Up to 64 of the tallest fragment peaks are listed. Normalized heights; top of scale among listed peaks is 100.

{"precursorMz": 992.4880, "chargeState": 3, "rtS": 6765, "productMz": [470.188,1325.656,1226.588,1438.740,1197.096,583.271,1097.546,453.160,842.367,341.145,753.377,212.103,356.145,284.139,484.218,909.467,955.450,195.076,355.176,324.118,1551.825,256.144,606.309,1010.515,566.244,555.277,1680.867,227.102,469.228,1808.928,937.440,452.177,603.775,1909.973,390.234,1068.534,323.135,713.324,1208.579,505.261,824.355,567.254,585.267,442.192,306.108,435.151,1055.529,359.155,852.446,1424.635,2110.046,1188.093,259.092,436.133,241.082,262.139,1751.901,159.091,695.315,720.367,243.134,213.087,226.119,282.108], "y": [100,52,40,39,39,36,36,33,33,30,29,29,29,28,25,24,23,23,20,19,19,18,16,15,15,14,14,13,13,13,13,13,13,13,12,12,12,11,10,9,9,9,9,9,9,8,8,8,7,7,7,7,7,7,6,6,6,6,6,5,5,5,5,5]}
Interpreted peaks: 262.139 is y2 +DK, 390.234 is y3 +K, 505.261 is y4 +D, 606.309 is y5 +T, 753.377 is y6 +F, 852.446 is y7 +V, 909.467 is y8 +G, 1010.515 is y9 +T, 1097.546 is y10 +S, 1226.588 is y11 +E, 1325.656 is y12 +V, 1438.740 is y13 +I, 1551.825 is y14 +I, 1680.867 is y15 +E, 1751.901 is y16 +A, 1808.928 is y17 +G, 1909.973 is y18 +T, 2110.046 is y20 +AE, 1055.529 is y20²⁺, 1197.096 is y22²⁺ +PW, 212.103 is b2 +NP, 341.145 is b3 +E, 470.188 is b4 +E, 583.271 is b5 +I, 937.440 is b8 +PWA, 1424.635 is b13, 1208.579 is y11-H2O, 1188.093 is y22-H2O²⁺, 195.076 is b2-NH3, 323.135 is b3-H2O, 324.118 is b3-NH3, 452.177 is b4-H2O, 453.160 is b4-NH3, 566.244 is b5-NH3, 442.192 is a4, 555.277 is a5, 227.102 is int. PE, 241.082 is int. EE-H2O, 243.134 is int. EI, 256.144 is int. PW-CO, 259.092 is int. EE, 284.139 is int. PW, 355.176 is int. PWA, 356.145 is int. PEE, 359.155 is int. DKD, 469.228 is int. PEEI, 484.218 is int. PWAE, 585.267 is int. PWAET, 159.091 is Imm-W
Leading candidate: NPEEIPWAETGAEIIVESTGVFTDKDK
Certainty: 99%
Elemental formula: C132H203N31O47
Calculated mass: 2974.4448 Da
Mass error: -0.9 ppm
Explained intensity: 86%
Bonds covered: 23 of 26
Observed mass: 2974.442 Da
Residues whose order the peaks leave open: N1-P2, P6-W7, D26-K27

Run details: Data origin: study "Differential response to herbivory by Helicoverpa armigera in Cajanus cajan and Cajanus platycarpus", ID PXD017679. Organism: Cajanus cajan. Experimental condition: material: leaf. Digestion was done with trypsin. Instrument of acquisition: Q Exactive HF.